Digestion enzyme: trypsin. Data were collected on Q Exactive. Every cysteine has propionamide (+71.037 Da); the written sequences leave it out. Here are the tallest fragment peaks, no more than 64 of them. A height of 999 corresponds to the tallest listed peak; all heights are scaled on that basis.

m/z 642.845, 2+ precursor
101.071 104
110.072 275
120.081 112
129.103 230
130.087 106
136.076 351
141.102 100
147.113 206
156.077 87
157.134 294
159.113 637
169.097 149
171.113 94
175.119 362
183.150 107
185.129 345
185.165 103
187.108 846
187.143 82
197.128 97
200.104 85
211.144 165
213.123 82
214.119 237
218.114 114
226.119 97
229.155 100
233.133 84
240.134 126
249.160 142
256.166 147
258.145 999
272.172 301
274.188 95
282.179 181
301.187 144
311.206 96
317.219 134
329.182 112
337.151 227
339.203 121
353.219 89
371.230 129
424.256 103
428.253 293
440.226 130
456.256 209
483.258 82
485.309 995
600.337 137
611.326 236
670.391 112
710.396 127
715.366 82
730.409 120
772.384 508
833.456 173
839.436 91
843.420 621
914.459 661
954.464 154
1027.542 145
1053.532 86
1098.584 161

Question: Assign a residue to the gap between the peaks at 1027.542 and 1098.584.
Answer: The observed gap, 71.042, agrees with the residue mass of alanine (A), 71.037.

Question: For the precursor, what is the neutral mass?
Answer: 1283.675 Da = 2 × (m/z − 1.00728).

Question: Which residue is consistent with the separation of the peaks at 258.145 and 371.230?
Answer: Gap of 113.085 observed, consistent with residue mass 113.084 for leucine or isoleucine (L/I).

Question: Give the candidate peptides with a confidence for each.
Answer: SVALAAGDDPAGIK, probability 99%

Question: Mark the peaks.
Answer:
m/z 147.11: y(1)
m/z 317.22: y(3)
m/z 485.31: y(5)
m/z 600.34: y(6)
m/z 715.37: y(7)
m/z 772.38: y(8)
m/z 843.42: y(9)
m/z 914.46: y(10)
m/z 1027.54: y(11)
m/z 1098.58: y(12)
m/z 187.11: b(2)
m/z 258.15: b(3)
m/z 371.23: b(4)
m/z 129.10: y(1)-H2O
m/z 130.09: y(1)-NH3
m/z 169.10: b(2)-H2O
m/z 240.13: b(3)-H2O
m/z 353.22: b(4)-H2O
m/z 424.26: b(5)-H2O
m/z 159.11: a(2)
m/z 157.13: int AL-CO
m/z 171.11: int VA
m/z 185.13: int AL
m/z 200.10: int AAG
m/z 226.12: int PAG
m/z 256.17: int ALA
m/z 339.20: int PAGI

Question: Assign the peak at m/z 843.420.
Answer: m/z 843.420 is labelled y(9), which refers to the last 9 residues (AGDDPAGIK), charge 1+.